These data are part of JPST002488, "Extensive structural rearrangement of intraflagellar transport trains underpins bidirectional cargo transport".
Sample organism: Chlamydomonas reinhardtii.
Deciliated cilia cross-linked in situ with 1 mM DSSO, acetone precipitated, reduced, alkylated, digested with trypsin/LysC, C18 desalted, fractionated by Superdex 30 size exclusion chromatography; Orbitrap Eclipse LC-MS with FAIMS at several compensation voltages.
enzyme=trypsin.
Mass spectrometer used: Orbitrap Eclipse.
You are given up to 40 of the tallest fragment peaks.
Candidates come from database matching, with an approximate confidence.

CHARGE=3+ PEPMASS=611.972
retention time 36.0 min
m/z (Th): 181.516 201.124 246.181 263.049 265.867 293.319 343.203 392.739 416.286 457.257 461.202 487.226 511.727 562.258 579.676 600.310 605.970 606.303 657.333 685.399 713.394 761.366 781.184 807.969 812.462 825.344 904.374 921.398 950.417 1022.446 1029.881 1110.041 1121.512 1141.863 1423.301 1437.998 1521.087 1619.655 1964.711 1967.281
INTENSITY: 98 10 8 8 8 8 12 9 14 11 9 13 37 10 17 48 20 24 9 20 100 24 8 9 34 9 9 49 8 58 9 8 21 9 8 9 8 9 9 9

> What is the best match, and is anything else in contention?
{"SARGDLIVTC[+57.0215]DDDGLVK": "99%"}

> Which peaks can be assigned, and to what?
201.12 (int(VT)) | 246.18 (y(2)) | 416.29 (y(4)) | 457.26 (b(9)²⁺) | 461.20 (y(8)²⁺) | 487.23 (b(5)) | 511.73 (y(9)²⁺) | 600.31 (b(6)) | 605.97 (p-H2O³⁺) | 606.30 (p-H2O³⁺ M+1) | 685.40 (a(7)) | 713.39 (b(7)) | 761.37 (y(7)) | 812.46 (b(8)) | 904.37 (y(8)-NH3) | 921.40 (y(8)) | 1022.45 (y(9)) | 1121.51 (y(10))